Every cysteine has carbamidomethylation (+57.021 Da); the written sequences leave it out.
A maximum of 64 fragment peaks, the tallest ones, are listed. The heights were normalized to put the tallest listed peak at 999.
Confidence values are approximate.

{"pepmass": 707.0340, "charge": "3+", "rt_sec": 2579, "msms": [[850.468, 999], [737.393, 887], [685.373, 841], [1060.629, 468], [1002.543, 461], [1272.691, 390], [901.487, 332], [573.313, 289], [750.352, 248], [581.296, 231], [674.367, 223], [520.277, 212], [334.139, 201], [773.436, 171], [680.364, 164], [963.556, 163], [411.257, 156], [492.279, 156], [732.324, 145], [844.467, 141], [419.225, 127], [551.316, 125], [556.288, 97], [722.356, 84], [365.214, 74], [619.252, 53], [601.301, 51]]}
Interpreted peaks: 581.296 = y5; 680.364 = y6 +V; 737.393 = y7 +G; 850.468 = y8 +L; 963.556 = y9 +I; 1272.691 = y12 +PDP; 685.373 = y13++ +P; 334.139 = b3 +FEG; 750.352 = b7; 722.356 = a7; 520.277 = int(PPDPI)
Interpretation: FEGITMAPPDPILGVSEAFK
Certainty: 0.90
Close rivals: none in contention
Calculated mass: 2118.0707 Da | Mass error: +4.5 ppm | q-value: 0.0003 | Measured neutral mass: 2118.080 Da | Residues whose order the peaks leave open: F1-G3, I4-A7, P9-P11, S16-K20

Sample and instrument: Sample from Arabidopsis thaliana. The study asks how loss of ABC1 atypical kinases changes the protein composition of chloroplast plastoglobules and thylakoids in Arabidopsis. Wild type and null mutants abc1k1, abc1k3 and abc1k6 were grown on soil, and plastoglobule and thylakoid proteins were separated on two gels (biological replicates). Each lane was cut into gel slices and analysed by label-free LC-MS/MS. Cleavage enzyme: trypsin. Mass spectrometer used: Q Exactive.